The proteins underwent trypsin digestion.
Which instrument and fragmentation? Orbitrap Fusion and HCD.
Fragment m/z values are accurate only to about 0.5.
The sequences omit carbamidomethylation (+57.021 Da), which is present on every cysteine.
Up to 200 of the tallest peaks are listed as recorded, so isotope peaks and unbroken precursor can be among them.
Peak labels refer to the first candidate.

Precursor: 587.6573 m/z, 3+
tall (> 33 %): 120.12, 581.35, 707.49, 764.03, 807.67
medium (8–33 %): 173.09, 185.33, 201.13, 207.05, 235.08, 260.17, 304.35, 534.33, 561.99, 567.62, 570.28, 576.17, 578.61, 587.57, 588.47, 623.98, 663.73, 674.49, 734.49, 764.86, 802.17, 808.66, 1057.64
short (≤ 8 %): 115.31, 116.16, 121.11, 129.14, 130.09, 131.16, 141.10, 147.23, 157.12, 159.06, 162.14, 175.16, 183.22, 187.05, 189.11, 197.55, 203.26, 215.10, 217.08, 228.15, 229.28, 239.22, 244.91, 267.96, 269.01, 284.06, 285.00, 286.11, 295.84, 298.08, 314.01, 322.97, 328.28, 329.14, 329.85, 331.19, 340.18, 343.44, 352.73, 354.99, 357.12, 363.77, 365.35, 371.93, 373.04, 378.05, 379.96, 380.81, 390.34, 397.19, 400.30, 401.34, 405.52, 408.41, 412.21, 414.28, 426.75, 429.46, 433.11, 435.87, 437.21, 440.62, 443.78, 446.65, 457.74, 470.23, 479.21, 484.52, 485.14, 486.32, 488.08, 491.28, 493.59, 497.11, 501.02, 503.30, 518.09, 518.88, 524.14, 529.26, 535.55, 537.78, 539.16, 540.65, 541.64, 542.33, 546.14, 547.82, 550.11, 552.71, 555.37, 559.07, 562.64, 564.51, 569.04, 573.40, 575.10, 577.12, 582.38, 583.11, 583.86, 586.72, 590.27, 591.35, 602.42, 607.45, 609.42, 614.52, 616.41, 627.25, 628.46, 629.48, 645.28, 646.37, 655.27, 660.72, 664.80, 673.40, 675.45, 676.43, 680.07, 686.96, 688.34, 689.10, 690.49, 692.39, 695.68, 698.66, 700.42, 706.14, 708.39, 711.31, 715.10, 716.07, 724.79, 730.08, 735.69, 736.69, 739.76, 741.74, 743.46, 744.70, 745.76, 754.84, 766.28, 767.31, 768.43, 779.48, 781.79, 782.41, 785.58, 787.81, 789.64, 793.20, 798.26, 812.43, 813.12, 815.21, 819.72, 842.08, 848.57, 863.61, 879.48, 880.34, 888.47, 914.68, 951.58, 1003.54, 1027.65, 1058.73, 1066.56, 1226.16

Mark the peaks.
y(1) +R = 175.16; y(2) +E = 304.35; y(4) +TE = 534.33; y(6) +AE = 734.49; y(9) +PIL = 1057.64; y(11)^2 +LR = 663.73; y(12)^2 +S = 707.49; y(13)^2 +L = 764.03; y(14)^2 +S = 807.67; b(2) +FS = 235.08; b(8) = 914.68; a(2) = 207.05; immonium F = 120.12; y(9) 13C = 1058.73

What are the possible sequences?
1) FSLSLRPILAETEER (firm, 99%)

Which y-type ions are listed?
y1, y2, y4, y6, y9, y11, y12, y13 and y14.

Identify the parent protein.
Putative alkanesulfonate monooxygenase (TK0001_4964, A0A2N9AW29), residues 227 to 241 (shared; other genes: 1).